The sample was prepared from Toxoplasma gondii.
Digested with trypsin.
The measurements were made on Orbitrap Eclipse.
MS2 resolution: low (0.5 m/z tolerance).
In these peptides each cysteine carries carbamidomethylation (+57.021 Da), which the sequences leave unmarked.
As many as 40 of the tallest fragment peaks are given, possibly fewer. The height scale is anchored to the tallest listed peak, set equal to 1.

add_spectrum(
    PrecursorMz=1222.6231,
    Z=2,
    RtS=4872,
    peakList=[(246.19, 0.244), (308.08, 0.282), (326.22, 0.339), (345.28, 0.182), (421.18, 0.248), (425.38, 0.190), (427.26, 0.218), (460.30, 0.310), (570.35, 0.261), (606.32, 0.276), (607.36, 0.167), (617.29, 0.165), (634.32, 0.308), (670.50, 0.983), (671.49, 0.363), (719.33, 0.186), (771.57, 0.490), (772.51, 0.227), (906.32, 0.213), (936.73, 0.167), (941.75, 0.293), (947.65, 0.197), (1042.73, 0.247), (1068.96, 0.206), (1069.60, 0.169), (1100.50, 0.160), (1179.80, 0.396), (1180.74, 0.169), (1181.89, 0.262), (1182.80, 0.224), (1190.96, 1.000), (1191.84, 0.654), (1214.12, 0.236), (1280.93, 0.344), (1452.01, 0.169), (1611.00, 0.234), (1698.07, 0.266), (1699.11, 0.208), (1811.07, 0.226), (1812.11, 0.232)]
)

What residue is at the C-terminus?
Residue: lysine (K).

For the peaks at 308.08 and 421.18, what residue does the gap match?
Measured gap 113.10 versus residue mass 113.08: a match to leucine or isoleucine (L/I).

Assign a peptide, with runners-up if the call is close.
* CM(ox)LGGVLSCGLTHTAVTPLDVVK, 99%

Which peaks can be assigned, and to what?
246.19 y2 | 308.08 b2 | 345.28 y3 | 421.18 b3 | 460.30 y4 | 606.32 a6 | 634.32 b6 | 670.50 y6 | 671.49 y6 isotope | 719.33 a7 | 771.57 y7 | 772.51 y7 isotope | 906.32 y17++ | 936.73 b18++ | 941.75 y9 | 1042.73 y10 | 1179.80 y11 | 1180.74 y11 isotope | 1280.93 y12 | 1611.00 y15 | 1698.07 y16 | 1699.11 y16 isotope | 1811.07 y17 | 1812.11 y17 isotope